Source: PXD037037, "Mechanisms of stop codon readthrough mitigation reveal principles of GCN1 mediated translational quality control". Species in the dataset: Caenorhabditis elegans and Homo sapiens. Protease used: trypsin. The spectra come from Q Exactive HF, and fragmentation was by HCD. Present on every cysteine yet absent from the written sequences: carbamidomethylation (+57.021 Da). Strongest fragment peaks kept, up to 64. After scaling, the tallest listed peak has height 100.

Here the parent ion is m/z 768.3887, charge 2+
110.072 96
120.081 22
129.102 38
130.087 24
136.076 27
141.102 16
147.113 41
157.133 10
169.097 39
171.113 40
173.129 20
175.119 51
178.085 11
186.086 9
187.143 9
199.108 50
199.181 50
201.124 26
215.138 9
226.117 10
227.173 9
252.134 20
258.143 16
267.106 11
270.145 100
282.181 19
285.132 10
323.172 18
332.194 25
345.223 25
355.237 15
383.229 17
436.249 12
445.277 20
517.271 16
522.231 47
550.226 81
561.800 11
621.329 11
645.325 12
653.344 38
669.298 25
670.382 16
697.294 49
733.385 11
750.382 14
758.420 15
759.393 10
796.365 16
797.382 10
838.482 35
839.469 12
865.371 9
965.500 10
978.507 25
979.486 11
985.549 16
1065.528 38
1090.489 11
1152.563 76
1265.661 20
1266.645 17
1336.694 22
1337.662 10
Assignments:
ion	m/z
y_1	175.12
y_3	345.22
y_5	517.27
y_6	645.33
y_7	758.42
y_9	978.51
y_10	1065.53
y_11	1152.56
y_12	1265.66
y_13	1336.69
b_2	199.11
b_3	270.15
b_4	383.23
b_3-18	252.13
a_2	171.11
a_4	355.24
precursor-17(2+)	759.39
internal PAL	282.18
Y immonium	136.08
Plausible peptides:
  TPALSSGYLQGDVAR via the M+1 peak - 0.90
Elemental formula: C66H107N19O23
Monoisotopic mass: 1533.7787 Da
Explained intensity: 37%
Protein's organism: Caenorhabditis elegans
Neutral mass: 1534.763 Da (M+1 peak)